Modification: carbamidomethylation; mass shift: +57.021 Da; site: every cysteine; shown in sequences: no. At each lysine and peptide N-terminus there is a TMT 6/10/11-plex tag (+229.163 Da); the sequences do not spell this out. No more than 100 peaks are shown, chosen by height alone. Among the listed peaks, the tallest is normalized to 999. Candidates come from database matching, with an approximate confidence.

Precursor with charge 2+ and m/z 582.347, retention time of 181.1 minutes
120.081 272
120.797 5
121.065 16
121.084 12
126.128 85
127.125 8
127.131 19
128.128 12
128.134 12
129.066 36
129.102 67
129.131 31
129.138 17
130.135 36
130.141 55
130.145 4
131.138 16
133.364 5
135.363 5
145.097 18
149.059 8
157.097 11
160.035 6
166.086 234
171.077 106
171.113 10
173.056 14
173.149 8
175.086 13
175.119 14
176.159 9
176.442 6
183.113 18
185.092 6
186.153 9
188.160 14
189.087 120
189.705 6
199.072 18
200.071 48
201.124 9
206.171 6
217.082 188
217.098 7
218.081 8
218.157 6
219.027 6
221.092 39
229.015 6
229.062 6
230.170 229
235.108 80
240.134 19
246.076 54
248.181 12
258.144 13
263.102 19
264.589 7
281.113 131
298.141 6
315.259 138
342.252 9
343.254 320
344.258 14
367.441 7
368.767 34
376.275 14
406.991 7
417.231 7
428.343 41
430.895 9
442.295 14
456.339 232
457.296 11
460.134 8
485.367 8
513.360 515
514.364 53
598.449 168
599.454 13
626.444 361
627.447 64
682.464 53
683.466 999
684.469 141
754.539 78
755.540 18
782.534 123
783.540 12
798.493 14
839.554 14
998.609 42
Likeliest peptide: LLGLGVTDF - 99%
Elemental formula: C52[13C]4H91N10[15N]O15
Matched intensity: 86%
Cleavages seen: 8 of 8
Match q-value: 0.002
Protein: Myosin-14 (MYH14, Q7Z406)
Residues: 403-411
Taxon: Homo sapiens
Measured neutral mass: 1162.679 Da
Specificity: one end was not made by the enzyme
Order not shown by the fragments: none
Fragment annotation:
120.08 → immonium F
121.08 → immonium F isotope
126.13 → tag reporter
127.13 → tag reporter
127.13 → tag reporter
128.13 → tag reporter
128.13 → tag reporter
129.10 → internal-GV-CO
129.13 → tag reporter
129.14 → tag reporter
130.14 → tag reporter
130.14 → tag reporter
130.15 → tag reporter
131.14 → tag reporter
157.10 → internal-GV
166.09 → y1
171.11 → internal-LG
183.11 → internal-VT-H2O
189.09 → internal-TD-CO
199.07 → internal-TD-H2O
201.12 → internal-VT
217.08 → internal-TD
230.17 → cleaved tag
240.13 → internal-GVT-H2O
258.14 → internal-GVT
263.10 → y2-H2O
281.11 → y2
315.26 → a1
343.25 → b1
344.26 → b1 isotope
428.34 → a2
456.34 → b2
485.37 → a3
513.36 → b3
514.36 → b3 isotope
598.45 → a4
599.45 → a4 isotope
626.44 → b4
627.45 → b4 isotope
683.47 → b5
684.47 → b5 isotope
754.54 → a6
755.54 → a6 isotope
782.53 → b6
783.54 → b6 isotope
998.61 → b8

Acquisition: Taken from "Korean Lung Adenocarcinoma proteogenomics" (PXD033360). Sample species: Homo sapiens. Enzyme used for proteolysis: trypsin. Data were collected with HCD fragmentation on Q Exactive.